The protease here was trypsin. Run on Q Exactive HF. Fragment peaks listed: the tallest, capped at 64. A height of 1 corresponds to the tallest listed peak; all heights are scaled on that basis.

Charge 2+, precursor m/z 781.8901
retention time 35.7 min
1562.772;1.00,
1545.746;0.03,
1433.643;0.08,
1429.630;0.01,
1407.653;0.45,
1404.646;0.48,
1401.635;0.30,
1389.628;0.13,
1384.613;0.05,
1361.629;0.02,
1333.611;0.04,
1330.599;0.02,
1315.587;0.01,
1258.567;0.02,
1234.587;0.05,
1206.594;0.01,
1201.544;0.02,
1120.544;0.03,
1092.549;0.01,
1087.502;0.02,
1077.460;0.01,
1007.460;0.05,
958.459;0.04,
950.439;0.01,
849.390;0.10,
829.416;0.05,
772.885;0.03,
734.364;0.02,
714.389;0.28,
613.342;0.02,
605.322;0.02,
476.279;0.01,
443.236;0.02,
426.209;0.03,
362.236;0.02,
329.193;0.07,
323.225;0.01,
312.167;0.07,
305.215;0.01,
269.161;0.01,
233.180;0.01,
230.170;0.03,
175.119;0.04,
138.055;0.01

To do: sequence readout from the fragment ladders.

The precursor is at m/z 781.8901, its charge is 2+, and its neutral mass is 1561.766 Da.

Reading the y ions from the C-terminus, with water plus a proton (19.018) as the start:
y1 175.119: +156.101 = R
y3 329.193: +154.074 = a gap (could be G + P, in either order)
y4 443.236: +114.043 = N
y6 613.342: +170.106 = a gap (could be A + V, or G + L/I, in either order)
y7 714.389: +101.047 = T
y8 829.416: +115.027 = D
y9 958.459: +129.043 = E
y10 1087.502: +129.043 = E
y11 1201.544: +114.042 = N
End of the y ladder to MH+: 361.23 = G with the terminal +304.21

The b ions, taken from the N-terminus, build up from a proton (1.007):
b1 362.236: +361.229 = G with the terminal +304.21
b2 476.279: +114.043 = N
b3 605.322: +129.043 = E
b4 734.364: +129.042 = E
b5 849.390: +115.026 = D
b6 950.439: +101.049 = T
b7 1007.460: +57.021 = G
b8 1120.544: +113.084 = L/I
b9 1234.587: +114.043 = N
Last b ion to MH+ minus water: 310.18 = a stretch of undetermined residues

That gives (+304.21)-GNEEDTGLN[154.074]R; these steps do not settle the rest. L is written for L/I.

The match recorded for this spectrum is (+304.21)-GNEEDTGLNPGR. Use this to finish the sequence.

PG weighs 154.074, for the gap of 154.074.
Total: 1561.766 Da calculated, 1561.766 Da from the precursor.

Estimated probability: 0.99
Matched peaks: 175.119: y1+, 329.193: y3+, 443.236: y4+, 613.342: y6+, 714.389: y7+, 829.416: y8+, 958.459: y9+, 1087.502: y10+, 1201.544: y11+, 362.236: b1+, 476.279: b2+, 605.322: b3+, 734.364: b4+, 849.390: b5+, 950.439: b6+, 1007.460: b7+, 1120.544: b8+, 1234.587: b9+, 312.167: y3-NH3+, 426.209: y4-NH3+, 1092.549: a8+, 1206.594: a9+, 772.885: precursor-H2O++, 1562.772: precursor+, 305.215: whole tag